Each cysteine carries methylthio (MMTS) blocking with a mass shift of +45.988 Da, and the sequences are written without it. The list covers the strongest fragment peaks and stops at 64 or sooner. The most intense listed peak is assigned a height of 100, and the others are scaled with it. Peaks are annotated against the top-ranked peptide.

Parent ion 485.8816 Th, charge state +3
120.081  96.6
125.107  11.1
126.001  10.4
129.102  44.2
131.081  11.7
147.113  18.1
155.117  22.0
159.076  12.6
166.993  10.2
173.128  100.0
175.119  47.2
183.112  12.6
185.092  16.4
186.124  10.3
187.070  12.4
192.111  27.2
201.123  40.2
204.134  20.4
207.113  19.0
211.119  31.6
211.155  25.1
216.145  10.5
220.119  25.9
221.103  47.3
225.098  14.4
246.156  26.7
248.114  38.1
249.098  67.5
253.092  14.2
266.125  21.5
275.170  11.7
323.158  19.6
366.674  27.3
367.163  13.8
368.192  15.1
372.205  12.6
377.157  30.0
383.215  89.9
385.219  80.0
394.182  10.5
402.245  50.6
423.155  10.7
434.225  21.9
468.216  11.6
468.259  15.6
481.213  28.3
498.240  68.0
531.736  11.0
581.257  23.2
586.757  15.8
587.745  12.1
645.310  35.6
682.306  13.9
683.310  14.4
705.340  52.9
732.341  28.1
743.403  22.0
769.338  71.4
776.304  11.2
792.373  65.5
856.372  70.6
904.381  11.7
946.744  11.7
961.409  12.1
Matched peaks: y1 175.119; y2 246.156; y3 383.215; y3++ 192.111; y4 498.240; y5 645.310; y5++ 323.158; y6 732.341; y6++ 366.674; y8 904.381; y9 961.409; y9++ 481.213; y10++ 531.736; b2 266.125; b3 394.182; y11-H2O++ 586.757; b2-H2O 248.114; b2-NH3 249.098; b3-NH3 377.157; immonium F 120.081
Interpretation: QHQTGGDSFDHAR [near certain]
Chemical formula: C59H86N22O22; Precursor mass error: -3.9 ppm; Matched intensity: 38%; Cleavage: one end was not made by the enzyme; Stretches of unproven order: Q1-H2, G6-D7

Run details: The material is from Marchantia polymorpha. The proteins were cleaved with trypsin. Setup: Orbitrap Exploris 480, HCD.